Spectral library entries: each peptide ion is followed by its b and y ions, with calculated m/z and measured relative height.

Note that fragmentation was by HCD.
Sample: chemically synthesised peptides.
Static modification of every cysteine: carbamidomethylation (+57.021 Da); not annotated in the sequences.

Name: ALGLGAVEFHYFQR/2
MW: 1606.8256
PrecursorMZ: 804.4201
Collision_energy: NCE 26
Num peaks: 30
175.119 12 y1
185.128 10 b2
242.150 35 b3
303.178 8 y2
355.234 7 b4
412.255 8 b5
450.246 18 y3
483.293 18 b6
563.277 7 y8 2+
582.361 12 b7
598.796 12 y9 2+
613.309 28 y4
627.307 45 y10 2+
683.849 34 y11 2+
711.404 11 b8
712.359 100 y12 2+
750.368 30 y5
768.902 21 y13 2+
858.472 7 b9
897.437 42 y6
995.531 17 b10
1026.479 71 y7
1125.548 46 y8
1158.594 11 b11
1196.585 20 y9
1253.606 82 y10
1305.663 8 b12
1366.690 4 y11
1423.712 15 y12
1433.721 6 b13

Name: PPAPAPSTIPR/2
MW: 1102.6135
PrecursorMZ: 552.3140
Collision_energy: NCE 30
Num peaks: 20
175.119 9 y1
195.113 19 b2
266.150 51 b3
272.172 7 y2
335.698 30 y6 2+
363.203 3 b4
371.216 4 y7 2+
419.743 82 y8 2+
434.240 8 b5
455.261 16 y9 2+
486.303 2 y4
503.788 50 y10 2+
573.336 2 y5
670.388 49 y6
719.372 4 b8
741.425 9 y7
832.456 6 b9
838.478 100 y8
909.515 34 y9
1006.568 36 y10

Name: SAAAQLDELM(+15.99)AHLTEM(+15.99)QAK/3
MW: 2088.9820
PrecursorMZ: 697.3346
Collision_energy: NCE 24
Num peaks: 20
147.113 6 y1
159.076 31 b2
230.114 49 b3
301.151 21 b4
429.209 10 b5
487.242 3 y8 2+
522.761 3 y9 2+
542.293 7 b6
596.278 8 y10 2+
622.286 3 y5
652.820 5 y11 2+
717.342 14 y12 2+
723.334 3 y6
774.855 73 y13 2+
831.397 100 y14 2+
836.418 7 y7
895.427 63 y15 2+
899.447 11 b9
930.945 46 y16 2+
966.464 33 y17 2+

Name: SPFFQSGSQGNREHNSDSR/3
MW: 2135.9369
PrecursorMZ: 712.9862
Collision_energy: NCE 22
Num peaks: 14
185.092 16 b2
262.151 64 y2
332.160 26 b3
479.229 18 b4
586.264 9 y10 2+
607.287 13 b5
694.320 10 b6
722.320 31 y13 2+
765.836 67 y14 2+
780.353 6 b14 2+
829.865 65 y15 2+
903.399 75 y16 2+
938.404 100 b17 2+
976.933 67 y17 2+

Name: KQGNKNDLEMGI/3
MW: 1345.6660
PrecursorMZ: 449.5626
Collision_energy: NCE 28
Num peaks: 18
132.102 100 y1
189.123 89 y2
257.161 10 b2
314.182 3 b3
320.164 9 y3
335.685 1 b6 2+
393.199 17 b7 2+
428.225 9 b4
449.741 24 b8 2+
514.262 56 b9 2+
556.320 5 b5
562.291 8 y5
579.782 21 b10 2+
608.293 37 b11 2+
670.363 3 b6
785.390 5 b7
898.474 3 b8
1027.517 5 b9

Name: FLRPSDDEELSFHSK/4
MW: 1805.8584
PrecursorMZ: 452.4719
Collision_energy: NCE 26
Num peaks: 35
147.113 5 y1
186.106 3 y3 2+
209.134 5 b3 2+
234.145 14 y2
259.640 3 y4 2+
261.160 11 b2
301.176 2 b5 2+
303.156 18 y5 2+
358.690 3 b6 2+
359.698 22 y6 2+
364.505 2 y9 3+
371.204 19 y3
416.203 14 b7 2+
417.261 17 b3
424.219 6 y7 2+
464.209 2 y12 3+
480.725 22 b8 2+
488.740 3 y8 2+
516.243 32 y13 3+
518.272 31 y4
545.246 19 b9 2+
546.254 14 y9 2+
553.937 57 y14 3+
601.346 4 b5
603.767 3 y10 2+
605.304 100 y5
647.283 2 y11 2+
695.810 5 y12 2+
716.373 10 b6
718.388 38 y6
831.400 21 b7
847.431 10 y7
960.442 24 b8
1089.485 10 b9
1091.500 2 y9

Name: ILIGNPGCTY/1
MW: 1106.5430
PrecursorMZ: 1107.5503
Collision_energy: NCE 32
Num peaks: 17
182.081 1 y1
227.175 15 b2
283.129 6 y2
340.259 2 b3
397.281 2 b4
443.159 11 y3
500.181 2 y4
511.324 4 b5
597.234 100 y5
608.377 1 b6
665.398 1 b7
711.277 2 y6
768.298 1 y7
825.429 1 b8
881.382 1 y8
926.476 1 b9
994.466 1 y9

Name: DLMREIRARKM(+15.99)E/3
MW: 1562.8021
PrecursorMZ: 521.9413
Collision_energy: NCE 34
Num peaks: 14
148.060 33 y1
229.118 11 b2
295.096 1 y2
403.719 2 y6 2+
423.191 3 y3
457.747 9 b7 2+
460.261 100 y7 2+
516.260 93 b4
524.782 3 y8 2+
571.317 5 b9 2+
579.292 1 y4
635.364 1 b10 2+
645.302 42 b5
650.329 3 y5

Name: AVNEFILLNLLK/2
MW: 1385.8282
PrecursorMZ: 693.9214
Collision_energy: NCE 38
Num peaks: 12
147.113 56 y1
171.113 98 b2
260.197 48 y2
285.156 54 b3
414.198 33 b4
487.324 80 y4
487.326 80 y8 2+
600.408 68 y5
713.492 100 y6
826.576 91 y7
973.644 55 y8
1216.730 23 y10

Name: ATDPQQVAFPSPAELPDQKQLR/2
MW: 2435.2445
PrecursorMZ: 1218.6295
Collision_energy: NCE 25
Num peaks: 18
175.119 4 y1
416.262 5 y3
641.289 4 b6
672.415 12 y5
740.357 16 b7
811.394 16 b8
813.436 3 y14 2+
884.495 13 y7
958.463 28 b9
997.579 8 y8
1075.074 100 y19 2+
1132.587 7 y20 2+
1142.548 4 b11
1294.711 8 y11
1478.796 50 y13
1625.865 16 y14
1696.902 16 y15
1764.844 4 b17

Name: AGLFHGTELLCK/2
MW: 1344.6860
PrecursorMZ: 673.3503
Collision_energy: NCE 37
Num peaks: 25
129.066 2 b2
147.113 27 y1
242.150 26 b3
307.143 100 y2
389.218 1 b4
420.228 19 y3
463.740 1 b9 2+
479.245 25 y8 2+
526.277 21 b5
533.312 10 y4
552.779 4 y9 2+
583.299 10 b6
609.321 1 y10 2+
637.832 1 y11 2+
662.354 5 y5
684.346 9 b7
763.402 8 y6
813.389 43 b8
820.423 33 y7
926.473 32 b9
957.482 18 y8
1039.557 8 b10
1104.551 3 y9
1199.588 1 b11
1217.635 1 y10

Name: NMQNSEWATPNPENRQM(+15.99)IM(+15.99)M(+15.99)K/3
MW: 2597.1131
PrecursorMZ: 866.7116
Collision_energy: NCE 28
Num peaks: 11
246.091 23 b2
374.149 46 b3
441.184 15 y3
575.224 13 b5
663.304 27 y10 2+
768.852 100 y12 2+
819.376 49 y13 2+
854.894 69 y14 2+
947.934 46 y15 2+
1012.455 20 y16 2+
1055.971 21 y17 2+